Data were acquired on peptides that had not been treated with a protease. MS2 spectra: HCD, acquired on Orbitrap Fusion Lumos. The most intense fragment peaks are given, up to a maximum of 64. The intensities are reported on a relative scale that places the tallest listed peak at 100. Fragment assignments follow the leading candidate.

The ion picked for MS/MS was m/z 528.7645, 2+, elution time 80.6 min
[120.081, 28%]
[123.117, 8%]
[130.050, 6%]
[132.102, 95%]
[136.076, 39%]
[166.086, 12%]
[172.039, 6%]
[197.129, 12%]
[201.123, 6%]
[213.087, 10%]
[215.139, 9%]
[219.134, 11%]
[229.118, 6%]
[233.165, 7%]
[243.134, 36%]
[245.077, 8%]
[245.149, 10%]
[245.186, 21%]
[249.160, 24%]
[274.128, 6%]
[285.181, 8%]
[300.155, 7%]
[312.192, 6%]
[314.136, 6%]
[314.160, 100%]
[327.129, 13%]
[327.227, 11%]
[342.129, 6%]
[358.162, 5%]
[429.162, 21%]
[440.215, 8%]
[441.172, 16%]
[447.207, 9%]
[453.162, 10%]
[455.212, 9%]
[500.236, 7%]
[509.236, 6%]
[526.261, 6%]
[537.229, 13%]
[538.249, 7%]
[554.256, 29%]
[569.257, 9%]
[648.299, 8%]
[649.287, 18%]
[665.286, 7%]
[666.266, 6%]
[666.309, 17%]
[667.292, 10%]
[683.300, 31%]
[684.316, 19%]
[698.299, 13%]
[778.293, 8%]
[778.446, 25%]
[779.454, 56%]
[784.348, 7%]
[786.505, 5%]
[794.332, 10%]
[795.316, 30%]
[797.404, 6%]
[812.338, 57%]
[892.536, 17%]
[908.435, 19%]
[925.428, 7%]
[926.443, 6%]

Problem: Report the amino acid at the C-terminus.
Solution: L/I, that is, leucine or isoleucine.

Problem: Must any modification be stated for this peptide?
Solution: Modifications to report: none.

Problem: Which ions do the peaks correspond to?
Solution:
132.10  y1
245.19  y2
327.13  b3
441.17  b4
554.26  b5
683.30  b6
812.34  b7
925.43  b8
537.23  b5-NH3
665.29  b6-H2O
666.27  b6-NH3
794.33  b7-H2O
795.32  b7-NH3
526.26  a5
784.35  a7
440.22  internal-PDNL
569.26  internal-PDNLE
698.30  internal-PDNLEE

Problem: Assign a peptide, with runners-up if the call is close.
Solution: {"NPDNLEELL": 0.99}